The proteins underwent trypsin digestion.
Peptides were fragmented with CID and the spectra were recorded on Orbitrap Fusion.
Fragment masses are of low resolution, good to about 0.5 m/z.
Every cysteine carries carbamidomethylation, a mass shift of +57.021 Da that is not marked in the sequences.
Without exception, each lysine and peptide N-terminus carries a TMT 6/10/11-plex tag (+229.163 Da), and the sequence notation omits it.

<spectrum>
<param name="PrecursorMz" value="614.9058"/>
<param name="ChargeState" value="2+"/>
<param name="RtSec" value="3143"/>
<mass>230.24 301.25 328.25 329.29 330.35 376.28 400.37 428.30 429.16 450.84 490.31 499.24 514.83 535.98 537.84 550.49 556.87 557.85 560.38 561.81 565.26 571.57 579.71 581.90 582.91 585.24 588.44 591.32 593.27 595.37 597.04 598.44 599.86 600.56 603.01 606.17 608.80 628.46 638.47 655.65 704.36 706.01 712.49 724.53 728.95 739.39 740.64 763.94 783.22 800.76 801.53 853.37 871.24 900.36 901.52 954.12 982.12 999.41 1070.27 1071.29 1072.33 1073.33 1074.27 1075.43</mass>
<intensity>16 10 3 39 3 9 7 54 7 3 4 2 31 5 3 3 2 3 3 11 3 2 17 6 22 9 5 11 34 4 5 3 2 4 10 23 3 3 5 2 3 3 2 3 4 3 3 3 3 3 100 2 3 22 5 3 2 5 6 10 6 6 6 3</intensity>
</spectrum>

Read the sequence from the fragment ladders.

The precursor m/z of 614.9058 at charge 2+ translates to a neutral mass of 1227.797 Da.

Reading from the C-terminal end, the y series starts at water plus a proton (19.018):
y1 376.28: +357.26 = K(+229.16)
y2 490.31: +114.03 = N
y3 591.32: +101.01 = T
y4 704.36: +113.04 = L/I
y5 801.53: +97.17 = P
Remainder from the last y ion to MH+: 427.27 = a gap consistent with P + T, or V + V, after taking off the terminal +229.16

b series, read from the N-terminus, beginning at a proton (1.007):
b1 329.29: +328.28 = V with the terminal +229.16
b2 428.30: +99.01 = V
b4 638.47: +210.17 = a gap consistent with L/I + P
Taking water and the last b ion from MH+ leaves 572.32 = a stretch that the mass alone does not identify

Spectrum assigned to VVPITNK (calc. 1227.796 Da). The masses do not tell L from I, so that choice is not read from the ladders.

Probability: 99%
Explained peaks:
a1 301.25
b1 329.29
y1 376.28
a2 400.37
b2 428.30
b2 iso1 429.16
y6²⁺ 450.84
y2 490.31
y3 591.32
prec-H2O²⁺ 606.17
b4 638.47
y4 704.36
y5 801.53